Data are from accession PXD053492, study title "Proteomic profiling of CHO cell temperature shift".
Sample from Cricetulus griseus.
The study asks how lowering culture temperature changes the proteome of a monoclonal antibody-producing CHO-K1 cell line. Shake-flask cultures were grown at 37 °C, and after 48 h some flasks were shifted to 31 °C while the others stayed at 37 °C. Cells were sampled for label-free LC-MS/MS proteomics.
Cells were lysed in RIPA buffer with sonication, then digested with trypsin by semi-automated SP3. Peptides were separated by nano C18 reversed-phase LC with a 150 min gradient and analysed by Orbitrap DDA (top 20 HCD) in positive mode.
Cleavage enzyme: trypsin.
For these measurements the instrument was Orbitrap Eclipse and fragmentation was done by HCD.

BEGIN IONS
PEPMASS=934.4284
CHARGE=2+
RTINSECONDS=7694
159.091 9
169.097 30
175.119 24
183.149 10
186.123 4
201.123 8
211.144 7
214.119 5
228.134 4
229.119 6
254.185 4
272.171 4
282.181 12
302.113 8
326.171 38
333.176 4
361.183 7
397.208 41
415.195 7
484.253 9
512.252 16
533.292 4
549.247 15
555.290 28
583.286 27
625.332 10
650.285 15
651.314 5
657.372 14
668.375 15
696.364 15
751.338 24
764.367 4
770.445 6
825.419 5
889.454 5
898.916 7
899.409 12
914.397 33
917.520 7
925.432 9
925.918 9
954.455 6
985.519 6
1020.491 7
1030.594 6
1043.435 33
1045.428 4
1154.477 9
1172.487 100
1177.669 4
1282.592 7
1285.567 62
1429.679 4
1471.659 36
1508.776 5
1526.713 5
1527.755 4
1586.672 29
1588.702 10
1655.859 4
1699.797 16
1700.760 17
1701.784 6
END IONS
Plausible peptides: {"APLDWIEEYTTGMADR": "confident, 99%"}
Modified residues: none
Monoisotopic mass: 1866.8458 Da
Error: -1.9 ppm
Backbone bonds with an ion: 13 of 15
Neutral mass: 1866.842 Da
Explained peaks: {"y1 +R": 175.12, "y3 +AD": 361.18, "y5 +GM": 549.25, "y6 +T": 650.29, "y7 +T": 751.34, "y8 +Y": 914.40, "y9 +E": 1043.44, "y10 +E": 1172.49, "y11 +I": 1285.57, "y12 +W": 1471.66, "y13 +D": 1586.67, "y15++ +PL": 898.92, "b2 +AP": 169.10, "b3 +L": 282.18, "b4 +D": 397.21, "b5 +W": 583.29, "b6 +I": 696.36, "b7 +E": 825.42, "b8 +E": 954.46, "y10-H2O": 1154.48, "a3": 254.19, "a5": 555.29, "a6": 668.38, "prec-H2O++": 925.43, "prec-NH3++": 925.92, "internal PL-CO": 183.15, "internal LD-CO": 201.12, "internal PL": 211.14, "internal LD": 229.12, "internal DW": 302.11, "internal PLD": 326.17, "internal LDW": 415.20, "internal PLDW": 512.25, "internal PLDWI": 625.33, "immonium W": 159.09}